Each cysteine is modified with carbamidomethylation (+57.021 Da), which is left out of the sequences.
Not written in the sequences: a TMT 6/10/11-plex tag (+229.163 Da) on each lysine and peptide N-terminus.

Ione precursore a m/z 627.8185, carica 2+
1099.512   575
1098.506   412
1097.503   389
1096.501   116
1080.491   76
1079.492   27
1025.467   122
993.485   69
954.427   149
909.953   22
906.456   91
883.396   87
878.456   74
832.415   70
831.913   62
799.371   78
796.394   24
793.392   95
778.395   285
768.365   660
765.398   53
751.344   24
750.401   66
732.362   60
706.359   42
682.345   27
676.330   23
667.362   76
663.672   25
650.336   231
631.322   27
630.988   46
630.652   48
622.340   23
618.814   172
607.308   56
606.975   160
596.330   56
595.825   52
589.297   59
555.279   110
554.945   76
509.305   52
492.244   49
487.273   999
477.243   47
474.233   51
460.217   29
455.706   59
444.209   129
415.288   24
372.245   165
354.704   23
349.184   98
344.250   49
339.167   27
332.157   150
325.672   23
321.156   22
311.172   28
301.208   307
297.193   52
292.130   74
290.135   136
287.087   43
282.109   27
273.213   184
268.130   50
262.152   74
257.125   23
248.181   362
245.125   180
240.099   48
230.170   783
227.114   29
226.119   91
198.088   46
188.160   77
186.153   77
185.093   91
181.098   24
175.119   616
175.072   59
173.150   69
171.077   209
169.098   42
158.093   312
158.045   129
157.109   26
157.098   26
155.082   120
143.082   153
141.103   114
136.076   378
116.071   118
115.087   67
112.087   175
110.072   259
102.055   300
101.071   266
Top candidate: AADYQQSSR - high, 99%
Modified residues: only the fixed ones | Chemical formula: C49[13C]4H84N15[15N]O19 | Error: +1.7 ppm | Explained intensity: 52% | Source protein: Syntaxin-7 (STX7, A0A669B0D8) | Taxon: Oreochromis niloticus | Order taken from the database: none
Ions assigned: 175.119 y1, 262.152 y2, 349.184 y3, 477.243 y4, 768.365 y6, 883.396 y7, 954.427 y8, 301.208 b1, 372.245 b2, 487.273 b3, 650.336 b4, 778.395 b5, 906.456 b6, 993.485 b7, 157.109 y1-H2O, 158.093 y1-NH3, 245.125 y2-NH3, 332.157 y3-NH3, 460.217 y4-NH3, 751.344 y6-NH3, 273.213 a1, 344.250 a2, 622.340 a4, 750.401 a5, 878.456 a6, 618.814 parent-H2O 2+, 175.072 int SS, 257.125 int QQ, 292.130 int YQ, 101.071 imm(Q), 112.087 imm(R-NH3), 136.076 imm(Y), 230.170 intact tag

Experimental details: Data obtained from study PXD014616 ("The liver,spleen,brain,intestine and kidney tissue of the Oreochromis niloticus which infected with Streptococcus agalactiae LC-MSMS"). Sample organism: Oreochromis niloticus niloticus. Nile tilapia were infected with a virulent Streptococcus agalactiae strain (HN016) or its attenuated passage-derived strain (YM001), alongside uninfected controls, to study how the pathogen causes acute meningitis. Host tissues were analysed by TMT-labelled quantitative proteomics with high-pH peptide fractionation. Sample details: fraction: 5. Peptides were produced with trypsin as the protease. Instrument used: Q Exactive. Fragmentation used: HCD.